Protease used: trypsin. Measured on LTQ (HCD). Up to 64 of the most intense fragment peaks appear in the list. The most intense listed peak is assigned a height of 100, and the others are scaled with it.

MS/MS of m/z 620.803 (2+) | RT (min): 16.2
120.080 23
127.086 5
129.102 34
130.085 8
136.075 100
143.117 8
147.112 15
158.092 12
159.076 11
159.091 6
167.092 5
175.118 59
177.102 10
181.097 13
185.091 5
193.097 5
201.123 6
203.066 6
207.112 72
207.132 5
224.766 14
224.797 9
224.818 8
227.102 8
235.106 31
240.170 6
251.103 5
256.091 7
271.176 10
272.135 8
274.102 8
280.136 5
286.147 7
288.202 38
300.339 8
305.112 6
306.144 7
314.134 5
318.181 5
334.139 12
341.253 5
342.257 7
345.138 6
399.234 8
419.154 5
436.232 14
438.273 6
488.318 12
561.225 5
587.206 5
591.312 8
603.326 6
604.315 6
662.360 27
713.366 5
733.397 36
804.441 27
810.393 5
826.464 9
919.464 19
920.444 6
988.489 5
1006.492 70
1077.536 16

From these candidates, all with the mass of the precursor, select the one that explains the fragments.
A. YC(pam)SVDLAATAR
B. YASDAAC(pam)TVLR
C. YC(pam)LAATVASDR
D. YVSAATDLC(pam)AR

B, which is YASDAAC(pam)TVLR.

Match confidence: 0.90
Explained peaks: 136.075 immonium Y | 207.112 a2 | 1006.492 y9 | 175.118 y1 | 288.202 y2 | 733.397 y6 | 235.106 b2 | 804.441 y7 | 662.360 y5 | 919.464 y8 | 1077.536 y10 | 488.318 y4 | 158.092 y1-NH3 | 159.076 internal-AS | 271.176 y2-NH3 | 274.102 internal-ASD | 256.091 internal-ASD-H2O | 345.138 internal-ASDA | 201.123 internal-TV | 203.066 internal-SD | 988.489 y9-H2O | 419.154 b4-H2O | 561.225 b6-H2O